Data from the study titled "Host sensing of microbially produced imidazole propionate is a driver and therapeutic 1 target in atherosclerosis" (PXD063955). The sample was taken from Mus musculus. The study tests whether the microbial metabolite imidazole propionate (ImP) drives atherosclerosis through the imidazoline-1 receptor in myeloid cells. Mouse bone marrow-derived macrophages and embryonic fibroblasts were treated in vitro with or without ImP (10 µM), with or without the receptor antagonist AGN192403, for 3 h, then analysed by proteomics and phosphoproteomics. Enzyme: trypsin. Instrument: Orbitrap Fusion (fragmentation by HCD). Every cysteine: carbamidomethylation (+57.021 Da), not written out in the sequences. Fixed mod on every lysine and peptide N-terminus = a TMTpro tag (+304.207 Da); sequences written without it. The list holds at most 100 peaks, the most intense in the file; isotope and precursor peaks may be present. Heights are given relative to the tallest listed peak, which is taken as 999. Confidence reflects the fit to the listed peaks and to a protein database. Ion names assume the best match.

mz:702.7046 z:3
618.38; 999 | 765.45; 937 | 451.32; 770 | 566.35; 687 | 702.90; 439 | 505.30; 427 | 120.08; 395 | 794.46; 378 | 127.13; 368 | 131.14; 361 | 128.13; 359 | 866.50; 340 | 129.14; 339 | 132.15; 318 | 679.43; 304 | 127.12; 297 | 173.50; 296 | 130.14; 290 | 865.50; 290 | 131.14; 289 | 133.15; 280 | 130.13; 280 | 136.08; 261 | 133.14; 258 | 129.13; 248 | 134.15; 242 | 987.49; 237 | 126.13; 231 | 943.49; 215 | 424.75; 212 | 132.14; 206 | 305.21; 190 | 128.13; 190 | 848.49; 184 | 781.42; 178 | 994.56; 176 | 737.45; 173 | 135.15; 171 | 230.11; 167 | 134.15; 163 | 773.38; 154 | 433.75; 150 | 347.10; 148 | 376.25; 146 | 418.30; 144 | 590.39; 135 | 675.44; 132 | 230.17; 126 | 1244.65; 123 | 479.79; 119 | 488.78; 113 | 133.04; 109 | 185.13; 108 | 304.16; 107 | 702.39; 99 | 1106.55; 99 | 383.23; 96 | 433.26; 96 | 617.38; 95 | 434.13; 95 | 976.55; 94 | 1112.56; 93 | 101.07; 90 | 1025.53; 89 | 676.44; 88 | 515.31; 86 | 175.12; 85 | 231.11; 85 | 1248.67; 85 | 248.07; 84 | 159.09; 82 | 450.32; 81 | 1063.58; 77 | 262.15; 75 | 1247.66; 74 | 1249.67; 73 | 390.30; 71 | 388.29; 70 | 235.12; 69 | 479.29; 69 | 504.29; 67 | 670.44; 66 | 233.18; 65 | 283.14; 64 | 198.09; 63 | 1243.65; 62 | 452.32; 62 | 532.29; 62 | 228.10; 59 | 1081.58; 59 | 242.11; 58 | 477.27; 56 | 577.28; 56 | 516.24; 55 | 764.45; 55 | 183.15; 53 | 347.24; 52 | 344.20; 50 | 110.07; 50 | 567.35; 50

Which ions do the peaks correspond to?
451.32 [y1]; 566.35 [y2]; 679.43 [y3]; 794.46 [y4]; 865.50 [y5]; 1025.53 [y6]; 1112.56 [y7]; 376.25 [b1]; 505.30 [b2]; 618.38 [b3]; 765.45 [b4]; 866.50 [b5]; 994.56 [b6]; 1081.58 [b7]; 848.49 [b5-H2O]; 976.55 [b6-H2O]; 1063.58 [b7-H2O]; 590.39 [a3]; 737.45 [a4]; 230.11 [int(TQ)]; 248.07 [int(SC)]; 347.10 [int(CAD)]; 434.13 [int(SCAD)]; 101.07 [Imm-Q]; 120.08 [Imm-F]; 133.04 [Imm-C(cam)]; 305.21 [cleaved tag]; 126.13 [reporter ion]; 127.12 [reporter ion]; 127.13 [reporter ion]; 128.13 [reporter ion]; 128.13 [reporter ion]; 129.13 [reporter ion]; 129.14 [reporter ion]; 130.13 [reporter ion]; 130.14 [reporter ion]; 131.14 [reporter ion]; 131.14 [reporter ion]; 132.14 [reporter ion]; 132.15 [reporter ion]; 133.14 [reporter ion]; 133.15 [reporter ion]; 134.15 [reporter ion]; 134.15 [reporter ion]; 135.15 [reporter ion]; 452.32 [y1 13C]; 567.35 [y2 13C]

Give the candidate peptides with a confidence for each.
AELFTQSCADLDK [99%]

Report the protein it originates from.
Spectrin beta chain, non-erythrocytic 1 (Sptbn1, Q62261), residues 1382 to 1394.

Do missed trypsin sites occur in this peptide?
No.